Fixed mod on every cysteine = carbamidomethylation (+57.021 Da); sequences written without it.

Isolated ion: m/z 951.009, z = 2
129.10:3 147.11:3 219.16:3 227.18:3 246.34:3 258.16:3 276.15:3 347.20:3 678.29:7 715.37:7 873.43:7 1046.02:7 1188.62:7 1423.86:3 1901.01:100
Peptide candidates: {"TRTSVLADALNAINNAEK": 0.60, "none of these": 0.40}
Neutral mass: 1900.003 Da
Annotated peaks:
258.16: b2
276.15: y2
347.20: y3
873.43: y8
1901.01: precursor

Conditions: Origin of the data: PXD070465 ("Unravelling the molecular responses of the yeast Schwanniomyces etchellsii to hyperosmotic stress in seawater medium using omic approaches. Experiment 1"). The sample: organism: Schwanniomyces etchellsii; strain: CECT 11406; material: yeast cells. Protein cleavage by trypsin. The peptides were measured on TripleTOF 6600+.